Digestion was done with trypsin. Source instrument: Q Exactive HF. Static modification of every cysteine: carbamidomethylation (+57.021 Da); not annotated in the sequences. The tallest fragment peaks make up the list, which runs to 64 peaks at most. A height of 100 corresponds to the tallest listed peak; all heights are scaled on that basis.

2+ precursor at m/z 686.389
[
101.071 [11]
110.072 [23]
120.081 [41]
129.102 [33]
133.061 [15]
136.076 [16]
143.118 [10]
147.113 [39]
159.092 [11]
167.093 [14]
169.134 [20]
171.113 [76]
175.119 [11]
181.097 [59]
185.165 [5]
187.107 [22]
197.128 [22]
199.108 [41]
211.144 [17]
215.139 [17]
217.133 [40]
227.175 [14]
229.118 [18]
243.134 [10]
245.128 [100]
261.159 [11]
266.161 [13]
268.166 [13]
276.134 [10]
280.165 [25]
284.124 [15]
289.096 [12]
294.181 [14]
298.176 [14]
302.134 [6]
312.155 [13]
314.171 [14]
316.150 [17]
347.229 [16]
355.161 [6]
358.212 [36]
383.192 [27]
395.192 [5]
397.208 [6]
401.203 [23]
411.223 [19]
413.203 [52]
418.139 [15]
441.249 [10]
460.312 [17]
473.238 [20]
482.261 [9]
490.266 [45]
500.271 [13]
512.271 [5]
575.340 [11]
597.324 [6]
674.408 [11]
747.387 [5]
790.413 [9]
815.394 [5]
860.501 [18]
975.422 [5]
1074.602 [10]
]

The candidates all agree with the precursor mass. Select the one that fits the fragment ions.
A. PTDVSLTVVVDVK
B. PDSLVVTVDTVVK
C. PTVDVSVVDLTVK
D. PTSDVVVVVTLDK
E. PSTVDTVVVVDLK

C, which is PTVDVSVVDLTVK. Matching the b and y ions to the spectrum gives 3 for A, 4 for B, 11 for C, 4 for D and 1 for E.

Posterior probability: 99%
Annotation:
129.102: y1-H2O
147.113: y1
171.113: a2
181.097: b2-H2O
199.108: b2
280.165: b3-H2O
284.124: internal DVS-H2O
298.176: b3
302.134: internal DVS
314.171: internal VDV
316.150: internal TVD
347.229: y3
395.192: b4-H2O
401.203: internal VDVS
413.203: b4
460.312: y4
512.271: b5
575.340: y5
674.408: y6
860.501: y8
1074.602: y10